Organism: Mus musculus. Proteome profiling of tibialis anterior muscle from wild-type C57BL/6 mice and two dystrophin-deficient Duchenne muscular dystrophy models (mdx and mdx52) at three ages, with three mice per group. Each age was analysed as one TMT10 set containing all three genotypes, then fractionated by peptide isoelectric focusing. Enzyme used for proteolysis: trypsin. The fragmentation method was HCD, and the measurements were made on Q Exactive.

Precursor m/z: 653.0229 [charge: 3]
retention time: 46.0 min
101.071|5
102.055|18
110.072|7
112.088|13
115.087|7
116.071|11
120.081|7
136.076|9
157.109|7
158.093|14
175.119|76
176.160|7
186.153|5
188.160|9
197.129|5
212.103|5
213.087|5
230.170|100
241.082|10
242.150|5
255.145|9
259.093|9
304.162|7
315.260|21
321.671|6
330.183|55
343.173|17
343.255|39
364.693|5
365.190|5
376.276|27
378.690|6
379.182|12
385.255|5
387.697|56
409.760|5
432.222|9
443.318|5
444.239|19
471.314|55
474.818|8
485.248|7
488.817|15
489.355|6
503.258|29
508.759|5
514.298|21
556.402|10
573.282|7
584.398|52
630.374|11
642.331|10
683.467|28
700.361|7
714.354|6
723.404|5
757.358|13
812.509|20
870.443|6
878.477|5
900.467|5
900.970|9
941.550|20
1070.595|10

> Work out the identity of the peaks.
101.071 → immonium Q
102.055 → immonium E
112.088 → immonium R-NH3
157.109 → y1-H2O
158.093 → y1-NH3
175.119 → y1
230.170 → whole tag
241.082 → EE-H2O internal
242.150 → QL internal
259.093 → EE internal
304.162 → y2
315.260 → a1
321.671 → y5-NH3(2+)
330.183 → y5(2+)
343.173 → DRA internal
343.255 → b1
378.690 → y6-H2O(2+)
379.182 → y6-NH3(2+)
387.697 → y6(2+)
432.222 → y3
443.318 → a2
444.239 → y7(2+)
471.314 → b2
485.248 → y4-H2O
503.258 → y4
508.759 → y8(2+)
556.402 → a3
573.282 → y9(2+)
584.398 → b3
642.331 → y5-NH3
683.467 → b4
757.358 → y6-NH3
812.509 → b5
870.443 → y7-NH3
941.550 → b6
1070.595 → b7

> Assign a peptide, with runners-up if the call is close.
(tmt)-IQLVEEELDRAQER
Est. probability: 99%